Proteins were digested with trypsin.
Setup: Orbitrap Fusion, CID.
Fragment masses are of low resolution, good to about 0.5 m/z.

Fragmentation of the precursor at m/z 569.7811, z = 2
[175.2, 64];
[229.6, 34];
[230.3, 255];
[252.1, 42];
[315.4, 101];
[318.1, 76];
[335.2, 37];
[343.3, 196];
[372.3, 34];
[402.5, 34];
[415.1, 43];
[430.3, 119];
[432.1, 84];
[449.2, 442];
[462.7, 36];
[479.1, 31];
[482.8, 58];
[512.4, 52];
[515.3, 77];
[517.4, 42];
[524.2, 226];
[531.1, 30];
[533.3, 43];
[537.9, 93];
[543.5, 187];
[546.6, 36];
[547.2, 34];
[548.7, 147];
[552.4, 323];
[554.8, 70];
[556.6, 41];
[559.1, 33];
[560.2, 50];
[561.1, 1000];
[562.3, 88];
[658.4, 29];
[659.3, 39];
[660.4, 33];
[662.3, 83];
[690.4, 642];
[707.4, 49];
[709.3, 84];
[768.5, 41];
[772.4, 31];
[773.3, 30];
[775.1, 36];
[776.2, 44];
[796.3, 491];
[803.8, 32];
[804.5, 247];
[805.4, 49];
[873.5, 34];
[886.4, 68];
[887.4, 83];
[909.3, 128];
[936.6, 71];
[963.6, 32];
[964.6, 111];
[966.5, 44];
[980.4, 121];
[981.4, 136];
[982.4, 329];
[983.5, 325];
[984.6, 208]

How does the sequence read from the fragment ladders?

The neutral mass is 1137.548 Da for the 2+ precursor at m/z 569.7811.

y-ion series, C-terminus onward, starting at 19.018 (water plus a proton):
y1 175.2: +156.2 = R
y2 335.2: +160.0 = C(+57.02)
y3 449.2: +114.0 = N
y5 709.3: +260.1 = maybe E + M, or F + L/I, or L/I + M(+15.99), or P + Y; order not shown
y6 796.3: +87.0 = S
Difference between MH+ and the last y ion: 342.3 = L/I with the terminal +229.16

The b ions, taken from the N-terminus, build up from a proton (1.007):
b1 343.3: +342.3 = L/I with the terminal +229.16
b2 430.3: +87.0 = S
b4 690.4: +260.1 = maybe E + M, or F + L/I, or L/I + M(+15.99), or P + Y; order not shown
b5 804.5: +114.1 = N
b6 964.6: +160.1 = C(+57.02)
Last b ion to whole peptide (MH+, less water): 155.9 = R

Reading, N- to C-terminus: (tmt)-LS[gap 260.1]NC(cam)R (unresolved stretches are given as masses). Mass does not tell L from I, so L stands for either.

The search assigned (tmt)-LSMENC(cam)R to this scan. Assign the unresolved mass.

The gap of 260.1 is ME, calculated 260.083.
Calculated mass 1137.547 Da; observed 1137.548 Da.

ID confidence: 0.99
Peak assignments: y1 175.2; a1 315.4; y2-NH3 318.1; y2 335.2; b1 343.3; b2 430.3; y3 449.2; a3 533.3; y4-H2O 560.2; prec-H2O++ 561.1; b4 690.4; y5 709.3; y6 796.3; b5 804.5; b5 M+1 805.4; b6 964.6